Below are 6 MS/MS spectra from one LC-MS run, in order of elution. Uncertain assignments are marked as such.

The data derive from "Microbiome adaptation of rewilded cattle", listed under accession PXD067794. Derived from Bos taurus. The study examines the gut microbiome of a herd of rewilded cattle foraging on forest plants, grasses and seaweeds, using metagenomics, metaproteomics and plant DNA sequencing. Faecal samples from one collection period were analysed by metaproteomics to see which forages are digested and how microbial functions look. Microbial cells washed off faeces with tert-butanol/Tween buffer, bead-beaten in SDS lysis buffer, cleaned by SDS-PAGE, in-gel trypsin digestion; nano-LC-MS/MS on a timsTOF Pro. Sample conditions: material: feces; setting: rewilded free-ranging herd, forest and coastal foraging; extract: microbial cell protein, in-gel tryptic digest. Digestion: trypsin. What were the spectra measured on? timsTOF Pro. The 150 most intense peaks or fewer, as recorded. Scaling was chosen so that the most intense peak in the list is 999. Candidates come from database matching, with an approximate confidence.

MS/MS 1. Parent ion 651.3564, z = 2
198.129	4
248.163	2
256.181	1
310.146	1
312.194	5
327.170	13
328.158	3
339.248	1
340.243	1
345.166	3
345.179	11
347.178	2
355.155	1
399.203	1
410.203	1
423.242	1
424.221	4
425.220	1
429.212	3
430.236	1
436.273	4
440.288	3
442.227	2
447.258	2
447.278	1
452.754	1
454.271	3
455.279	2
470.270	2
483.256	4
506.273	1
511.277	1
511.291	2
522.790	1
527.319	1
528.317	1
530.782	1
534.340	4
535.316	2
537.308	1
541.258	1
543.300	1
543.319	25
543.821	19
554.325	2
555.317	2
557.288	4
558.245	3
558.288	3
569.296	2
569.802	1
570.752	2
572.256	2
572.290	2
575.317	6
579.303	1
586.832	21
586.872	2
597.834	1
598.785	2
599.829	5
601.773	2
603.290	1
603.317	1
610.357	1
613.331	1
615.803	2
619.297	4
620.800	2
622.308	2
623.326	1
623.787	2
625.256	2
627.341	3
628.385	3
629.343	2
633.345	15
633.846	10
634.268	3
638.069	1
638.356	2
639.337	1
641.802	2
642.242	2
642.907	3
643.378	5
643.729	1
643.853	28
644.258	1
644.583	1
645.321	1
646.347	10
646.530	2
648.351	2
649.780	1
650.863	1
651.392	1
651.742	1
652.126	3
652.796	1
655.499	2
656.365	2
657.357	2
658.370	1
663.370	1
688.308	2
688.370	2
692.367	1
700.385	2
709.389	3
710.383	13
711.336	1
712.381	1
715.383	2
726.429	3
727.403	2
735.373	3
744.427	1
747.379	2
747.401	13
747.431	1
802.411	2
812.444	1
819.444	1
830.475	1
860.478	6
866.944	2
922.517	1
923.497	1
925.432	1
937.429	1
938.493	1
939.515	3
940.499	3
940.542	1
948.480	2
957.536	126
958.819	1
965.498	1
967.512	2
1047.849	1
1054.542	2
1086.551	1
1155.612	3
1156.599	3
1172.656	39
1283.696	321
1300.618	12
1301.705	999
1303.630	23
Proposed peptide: ESKPLTAQQATK
Probability correct: 0.90
Theoretical neutral mass: 1300.6987 Da | Protein: Fibronectin (FN1, P07589) | Measured neutral mass: 1300.698 Da | Residues the ladder does not order: Q9-A10
What each peak is:
248.163: y2
327.170: b3-H2O
345.179: b3
424.221: b4-H2O
425.220: b4-H2O isotope
430.236: y4-NH3
442.227: b4
447.258: y4
470.270: y9-H2O^2+
483.256: b9-H2O^2+
527.319: a5
528.317: a5 isotope
537.308: b5-H2O
543.319: y10^2+
543.821: y10^2+ isotope
555.317: b5
569.296: b11-H2O^2+
569.802: b11-H2O^2+ isotope
575.317: y5
586.832: y11^2+
638.356: b6-H2O
639.337: b6-NH3
646.347: y6
656.365: b6
709.389: b7-H2O
710.383: b7-NH3
727.403: b7
747.401: y7
860.478: y8
939.515: y9-H2O
940.499: y9-NH3
957.536: y9
965.498: b9-H2O
1054.542: b10
1155.612: b11
1172.656: y11
1301.705: precursor

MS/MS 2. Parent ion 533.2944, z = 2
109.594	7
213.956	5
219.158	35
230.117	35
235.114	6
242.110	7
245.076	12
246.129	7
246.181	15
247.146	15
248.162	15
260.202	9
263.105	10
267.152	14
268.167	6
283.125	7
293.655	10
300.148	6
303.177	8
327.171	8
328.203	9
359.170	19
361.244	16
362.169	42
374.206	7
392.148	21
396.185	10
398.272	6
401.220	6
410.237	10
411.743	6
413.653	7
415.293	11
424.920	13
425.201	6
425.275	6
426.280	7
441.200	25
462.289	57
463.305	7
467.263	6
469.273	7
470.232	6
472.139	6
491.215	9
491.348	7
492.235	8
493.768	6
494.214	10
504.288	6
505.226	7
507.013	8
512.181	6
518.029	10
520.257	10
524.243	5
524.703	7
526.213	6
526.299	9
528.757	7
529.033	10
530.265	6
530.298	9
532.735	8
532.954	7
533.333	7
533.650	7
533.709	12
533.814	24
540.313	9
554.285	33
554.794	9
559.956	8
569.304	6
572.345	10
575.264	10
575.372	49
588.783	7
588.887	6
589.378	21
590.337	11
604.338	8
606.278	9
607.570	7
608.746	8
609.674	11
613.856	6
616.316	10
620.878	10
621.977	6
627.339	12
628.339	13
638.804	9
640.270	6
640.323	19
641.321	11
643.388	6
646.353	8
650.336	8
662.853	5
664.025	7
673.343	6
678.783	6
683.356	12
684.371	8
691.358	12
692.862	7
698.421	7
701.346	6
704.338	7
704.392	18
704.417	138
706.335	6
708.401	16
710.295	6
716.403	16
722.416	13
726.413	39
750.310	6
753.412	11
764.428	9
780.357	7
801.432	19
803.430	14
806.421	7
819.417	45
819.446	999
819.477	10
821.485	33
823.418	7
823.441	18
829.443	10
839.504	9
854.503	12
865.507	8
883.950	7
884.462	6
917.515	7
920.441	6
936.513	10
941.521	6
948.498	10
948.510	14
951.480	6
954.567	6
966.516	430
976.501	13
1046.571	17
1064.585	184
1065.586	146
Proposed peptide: VFDELTLTK
Probability correct: 0.99
Theoretical neutral mass: 1064.5754 Da | Protein: Keratin, type I cytoskeletal 20 (KRT20, A6QQQ9) | Measured neutral mass: 1064.574 Da | Residues the ladder does not order: T8-K9
What each peak is:
245.076: internal DE
247.146: b2
248.162: y2
361.244: y3
362.169: b3
392.148: internal FDE
401.220: y7-H2O^2+
462.289: y4
491.215: b4
505.226: internal FDEL
575.372: y5
704.417: y6
801.432: y7-H2O
819.446: y7
948.510: y8-H2O
966.516: y8
1065.586: precursor

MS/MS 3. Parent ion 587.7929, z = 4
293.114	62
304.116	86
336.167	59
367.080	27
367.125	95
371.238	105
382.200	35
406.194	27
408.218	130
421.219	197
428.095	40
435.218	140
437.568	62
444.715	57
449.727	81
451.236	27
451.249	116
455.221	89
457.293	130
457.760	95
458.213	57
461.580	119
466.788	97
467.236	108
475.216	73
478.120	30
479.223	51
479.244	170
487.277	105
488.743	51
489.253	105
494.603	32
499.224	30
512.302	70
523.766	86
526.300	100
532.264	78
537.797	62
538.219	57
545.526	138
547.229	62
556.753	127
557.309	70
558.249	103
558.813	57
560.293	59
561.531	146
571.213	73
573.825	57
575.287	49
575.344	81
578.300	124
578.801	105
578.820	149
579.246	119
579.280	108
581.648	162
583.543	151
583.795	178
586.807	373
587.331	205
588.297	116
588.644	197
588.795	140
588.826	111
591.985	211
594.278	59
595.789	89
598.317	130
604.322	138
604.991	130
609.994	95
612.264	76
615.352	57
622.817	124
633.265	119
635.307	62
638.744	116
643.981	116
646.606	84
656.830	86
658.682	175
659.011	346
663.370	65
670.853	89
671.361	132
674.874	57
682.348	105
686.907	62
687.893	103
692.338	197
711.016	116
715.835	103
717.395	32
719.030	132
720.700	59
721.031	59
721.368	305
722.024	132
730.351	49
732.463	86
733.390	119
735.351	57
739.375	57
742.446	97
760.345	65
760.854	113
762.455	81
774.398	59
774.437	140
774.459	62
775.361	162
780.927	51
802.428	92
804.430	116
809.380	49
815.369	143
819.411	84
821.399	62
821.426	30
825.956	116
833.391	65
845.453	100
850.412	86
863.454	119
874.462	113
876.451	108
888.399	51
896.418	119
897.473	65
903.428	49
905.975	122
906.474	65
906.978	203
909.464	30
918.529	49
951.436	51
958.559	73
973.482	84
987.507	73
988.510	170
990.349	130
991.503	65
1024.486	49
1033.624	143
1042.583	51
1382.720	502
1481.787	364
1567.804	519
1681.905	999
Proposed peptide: STDAYELSVANRLYGEKEFR
Probability correct: 0.85
Theoretical neutral mass: 2347.1444 Da | Measured neutral mass: 2347.142 Da | Residues the ladder does not order: S1-T2, L7-S8, A10-K17, E18-R20
What each peak is:
304.116: b3
451.236: y3
461.580: y11^3+
494.603: y12^3+
538.219: b5
583.543: precursor-NH3^4+
583.795: precursor-NH3^4+ isotope
604.322: y15^3+
658.682: y16^3+
659.011: y16^3+ isotope
682.348: y17^3+
720.700: y18^3+
721.031: y18^3+ isotope
897.473: y15-NH3^2+
905.975: y15^2+
906.474: y15^2+ isotope
987.507: y16^2+
1382.720: y11
1481.787: y12
1681.905: y14

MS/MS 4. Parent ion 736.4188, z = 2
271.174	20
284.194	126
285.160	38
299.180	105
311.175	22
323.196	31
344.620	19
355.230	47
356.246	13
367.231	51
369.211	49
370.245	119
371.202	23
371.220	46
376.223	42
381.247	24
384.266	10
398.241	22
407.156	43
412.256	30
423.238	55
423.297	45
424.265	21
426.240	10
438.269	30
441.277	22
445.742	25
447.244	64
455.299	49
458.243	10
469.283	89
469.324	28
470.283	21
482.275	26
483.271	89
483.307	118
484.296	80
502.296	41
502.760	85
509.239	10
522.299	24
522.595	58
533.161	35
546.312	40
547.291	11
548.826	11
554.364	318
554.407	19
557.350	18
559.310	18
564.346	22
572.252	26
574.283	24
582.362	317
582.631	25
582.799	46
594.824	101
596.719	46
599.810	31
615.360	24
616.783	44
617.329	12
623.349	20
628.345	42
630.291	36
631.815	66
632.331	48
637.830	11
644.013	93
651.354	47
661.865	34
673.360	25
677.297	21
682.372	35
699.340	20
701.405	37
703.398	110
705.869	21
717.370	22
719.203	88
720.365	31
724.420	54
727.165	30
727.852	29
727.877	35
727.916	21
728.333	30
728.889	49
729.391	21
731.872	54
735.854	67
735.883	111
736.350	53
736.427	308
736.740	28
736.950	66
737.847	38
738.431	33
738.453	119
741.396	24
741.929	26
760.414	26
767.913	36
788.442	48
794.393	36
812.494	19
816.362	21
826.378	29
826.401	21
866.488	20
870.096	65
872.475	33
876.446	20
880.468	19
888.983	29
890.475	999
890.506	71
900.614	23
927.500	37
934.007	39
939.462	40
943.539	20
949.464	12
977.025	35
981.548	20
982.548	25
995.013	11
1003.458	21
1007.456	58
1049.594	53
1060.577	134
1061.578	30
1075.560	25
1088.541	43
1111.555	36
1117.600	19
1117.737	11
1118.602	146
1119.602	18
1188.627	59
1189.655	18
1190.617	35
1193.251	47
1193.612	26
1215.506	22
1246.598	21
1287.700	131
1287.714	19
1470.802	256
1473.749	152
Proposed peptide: K(+42.01)LQAVMETLLQR
Probability correct: 0.70
Measured neutral mass: 1470.823 Da
What each peak is:
284.194: b2
371.220: y6-H2O^2+
384.266: a3
412.256: b3
445.742: y7^2+
554.364: a5
564.346: b5-H2O
582.362: b5
594.824: y10^2+
651.354: y11^2+
727.916: precursor-NH3^2+
872.475: y7-H2O
890.475: y7
1060.577: y9
1061.578: y9 isotope
1188.627: y10

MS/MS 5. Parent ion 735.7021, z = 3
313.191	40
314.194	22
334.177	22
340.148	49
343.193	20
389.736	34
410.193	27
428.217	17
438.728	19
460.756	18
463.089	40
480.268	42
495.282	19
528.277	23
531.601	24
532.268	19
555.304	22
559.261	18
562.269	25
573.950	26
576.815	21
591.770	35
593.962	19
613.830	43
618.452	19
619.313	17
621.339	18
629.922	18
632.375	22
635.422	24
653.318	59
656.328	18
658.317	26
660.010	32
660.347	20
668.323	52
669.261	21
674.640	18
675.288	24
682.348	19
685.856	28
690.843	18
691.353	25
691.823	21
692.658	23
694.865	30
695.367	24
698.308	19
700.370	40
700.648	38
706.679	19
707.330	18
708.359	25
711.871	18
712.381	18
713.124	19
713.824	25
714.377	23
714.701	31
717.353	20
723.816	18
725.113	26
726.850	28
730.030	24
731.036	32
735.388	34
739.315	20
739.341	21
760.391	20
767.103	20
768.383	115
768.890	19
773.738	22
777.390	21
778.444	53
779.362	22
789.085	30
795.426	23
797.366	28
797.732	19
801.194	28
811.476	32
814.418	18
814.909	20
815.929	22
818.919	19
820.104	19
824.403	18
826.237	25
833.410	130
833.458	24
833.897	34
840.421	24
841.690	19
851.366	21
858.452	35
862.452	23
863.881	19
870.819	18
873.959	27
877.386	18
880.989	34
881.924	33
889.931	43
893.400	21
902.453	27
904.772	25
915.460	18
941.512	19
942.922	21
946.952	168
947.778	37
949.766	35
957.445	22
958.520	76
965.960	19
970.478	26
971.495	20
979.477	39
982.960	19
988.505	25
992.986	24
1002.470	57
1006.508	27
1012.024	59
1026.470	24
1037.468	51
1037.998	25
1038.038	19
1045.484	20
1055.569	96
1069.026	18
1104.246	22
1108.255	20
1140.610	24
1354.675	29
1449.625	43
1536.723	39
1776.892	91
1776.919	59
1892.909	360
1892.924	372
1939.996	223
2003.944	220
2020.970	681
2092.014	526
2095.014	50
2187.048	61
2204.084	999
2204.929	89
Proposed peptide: IAQDLEM(+15.99)YGINYFEIKNK
Probability correct: 0.90
Theoretical neutral mass: 2204.0824 Da | Protein: Ezrin (EZR, P31976) | Measured neutral mass: 2204.084 Da | Residues the ladder does not order: L5-E6, Y8-G9, F13-K18
What each peak is:
313.191: b3
334.177: internal YGI
428.217: b4
528.277: y8^2+
653.318: b6-NH3
685.856: y11-H2O^2+
694.865: y11^2+
695.367: y11^2+ isotope
730.030: precursor-NH3^3+
768.383: y12^2+
768.890: y12^2+ isotope
778.444: y6
824.403: y13-NH3^2+
941.512: y7
946.952: y15^2+
1002.470: y16-NH3^2+
1037.468: b9
1037.998: y17-NH3^2+
1055.569: y8
1892.909: y15
2003.944: y16-NH3
2020.970: y16
2092.014: y17

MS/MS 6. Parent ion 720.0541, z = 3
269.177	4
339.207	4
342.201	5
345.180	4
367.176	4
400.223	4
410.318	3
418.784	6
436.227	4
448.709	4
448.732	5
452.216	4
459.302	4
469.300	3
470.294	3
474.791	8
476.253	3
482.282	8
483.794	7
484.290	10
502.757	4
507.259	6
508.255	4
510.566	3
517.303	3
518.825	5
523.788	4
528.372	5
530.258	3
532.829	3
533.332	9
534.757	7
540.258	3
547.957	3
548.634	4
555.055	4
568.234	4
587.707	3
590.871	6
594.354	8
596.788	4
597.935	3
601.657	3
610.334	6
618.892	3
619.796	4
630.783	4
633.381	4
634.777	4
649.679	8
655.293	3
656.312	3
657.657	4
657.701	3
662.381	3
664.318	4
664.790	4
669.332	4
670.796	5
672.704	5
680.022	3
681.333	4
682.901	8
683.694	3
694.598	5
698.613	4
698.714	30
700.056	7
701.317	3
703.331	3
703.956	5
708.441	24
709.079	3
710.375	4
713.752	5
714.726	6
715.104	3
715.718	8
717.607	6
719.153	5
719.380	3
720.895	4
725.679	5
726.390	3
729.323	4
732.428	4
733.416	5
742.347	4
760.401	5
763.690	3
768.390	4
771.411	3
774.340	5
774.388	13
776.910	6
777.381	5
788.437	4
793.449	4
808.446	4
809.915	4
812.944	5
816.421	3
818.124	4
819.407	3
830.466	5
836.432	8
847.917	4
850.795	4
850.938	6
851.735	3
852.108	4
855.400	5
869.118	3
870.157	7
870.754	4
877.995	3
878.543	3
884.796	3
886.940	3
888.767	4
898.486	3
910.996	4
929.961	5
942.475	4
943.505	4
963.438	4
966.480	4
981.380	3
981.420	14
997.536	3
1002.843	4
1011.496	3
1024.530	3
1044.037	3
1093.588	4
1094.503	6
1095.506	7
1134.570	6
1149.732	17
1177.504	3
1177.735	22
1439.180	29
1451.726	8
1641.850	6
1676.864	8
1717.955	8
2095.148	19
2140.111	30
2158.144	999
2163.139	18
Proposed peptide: RLPDLIKEVLSM(+15.99)DDEIQK
Probability correct: 0.60
Measured neutral mass: 2157.140 Da
What each peak is:
482.282: b4
517.303: y4
532.829: b9^2+
708.441: b6
942.475: b16^2+
981.420: y8
997.536: b17-H2O^2+
1094.503: y9
1095.506: y9 isotope
1149.732: a10
1177.735: b10
1641.850: b14
1676.864: y14
2158.144: precursor